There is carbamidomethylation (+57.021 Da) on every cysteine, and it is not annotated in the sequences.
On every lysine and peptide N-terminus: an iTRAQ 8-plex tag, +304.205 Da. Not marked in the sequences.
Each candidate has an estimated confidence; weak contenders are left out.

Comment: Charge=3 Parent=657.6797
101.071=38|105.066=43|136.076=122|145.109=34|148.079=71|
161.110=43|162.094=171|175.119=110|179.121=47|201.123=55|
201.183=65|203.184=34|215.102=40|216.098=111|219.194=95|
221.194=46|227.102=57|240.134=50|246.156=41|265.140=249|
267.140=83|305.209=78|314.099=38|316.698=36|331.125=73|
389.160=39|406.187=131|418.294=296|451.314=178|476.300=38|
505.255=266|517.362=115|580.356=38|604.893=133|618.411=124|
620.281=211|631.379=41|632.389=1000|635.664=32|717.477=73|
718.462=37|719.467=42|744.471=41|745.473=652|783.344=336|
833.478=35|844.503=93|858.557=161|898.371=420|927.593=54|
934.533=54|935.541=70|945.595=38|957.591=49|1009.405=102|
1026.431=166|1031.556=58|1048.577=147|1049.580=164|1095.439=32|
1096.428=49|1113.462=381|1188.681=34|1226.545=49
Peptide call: LVDLLSQDYDVCAR
Match confidence: 99%
Also possible: none in contention
Chemical formula: C78[13C]7H139N22[15N]O28S
Precursor mass error: +4.4 ppm
Share of listed intensity explained: 66%
Bonds covered: 13 of 13
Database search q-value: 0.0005
Measured neutral mass: 1970.017 Da
Order not fixed by the main ion series: none
Peaks accounted for: {"175.119": "y1", "246.156": "y2", "406.187": "y3", "505.255": "y4", "620.281": "y5", "783.344": "y6", "898.371": "y7", "1026.431": "y8", "1113.462": "y9", "1226.545": "y10", "418.294": "b1", "517.362": "b2", "632.389": "b3", "745.473": "b4", "858.557": "b5", "945.595": "b6", "1188.681": "b8", "389.160": "y3-NH3", "1009.405": "y8-NH3", "1095.439": "y9-H2O", "1096.428": "y9-NH3", "717.477": "a4", "201.123": "int LS", "215.102": "int VD", "216.098": "int SQ", "331.125": "int SQD", "101.071": "immonium Q", "136.076": "immonium Y"}

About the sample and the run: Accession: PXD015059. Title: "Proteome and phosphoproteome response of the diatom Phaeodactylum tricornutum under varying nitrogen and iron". Sample origin: Phaeodactylum tricornutum. Recorded for this sample: material: cells. Protease: trypsin. Analysis was carried out on LTQ Orbitrap Velos.